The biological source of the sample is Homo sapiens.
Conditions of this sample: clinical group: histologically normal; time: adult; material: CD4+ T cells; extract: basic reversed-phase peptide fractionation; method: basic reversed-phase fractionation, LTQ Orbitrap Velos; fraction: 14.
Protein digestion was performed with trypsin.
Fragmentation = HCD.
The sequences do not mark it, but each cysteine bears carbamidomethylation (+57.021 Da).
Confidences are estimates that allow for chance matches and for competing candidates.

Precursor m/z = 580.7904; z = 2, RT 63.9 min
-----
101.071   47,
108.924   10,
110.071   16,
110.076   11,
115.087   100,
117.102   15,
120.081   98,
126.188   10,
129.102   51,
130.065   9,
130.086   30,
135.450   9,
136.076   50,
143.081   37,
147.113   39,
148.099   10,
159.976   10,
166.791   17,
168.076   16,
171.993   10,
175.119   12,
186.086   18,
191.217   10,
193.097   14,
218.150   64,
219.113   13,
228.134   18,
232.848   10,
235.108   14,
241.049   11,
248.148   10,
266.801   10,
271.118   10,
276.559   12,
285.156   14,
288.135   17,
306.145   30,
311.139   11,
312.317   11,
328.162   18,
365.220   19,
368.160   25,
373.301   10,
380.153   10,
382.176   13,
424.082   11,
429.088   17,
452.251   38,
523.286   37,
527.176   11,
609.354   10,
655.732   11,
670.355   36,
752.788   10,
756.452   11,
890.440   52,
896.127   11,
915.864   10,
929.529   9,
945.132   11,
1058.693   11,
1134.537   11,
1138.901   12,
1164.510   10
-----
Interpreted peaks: {"115.087": "a1", "120.081": "imm. F", "218.150": "y2", "890.440": "y8", "129.102": "y1-H2O", "136.076": "imm. Y", "101.071": "imm. Q", "147.113": "y1", "452.251": "y4", "523.286": "y5", "143.081": "b1", "670.355": "y6", "130.086": "y1-NH3", "306.145": "internal-FAS", "368.160": "internal-GYF", "365.220": "y3", "328.162": "b3", "186.086": "internal-QG", "288.135": "internal-FAS-H2O", "235.108": "internal-SF", "219.113": "internal-FA", "382.176": "internal-YFA", "311.139": "internal-YF"}
Ranked matches:
1. (+43.01)-VQGYFASFAK (99%)
Formula: C55H77N13O15; Calculated mass: 1159.5662 Da; Intensity explained: 65%; Order taken from the database: none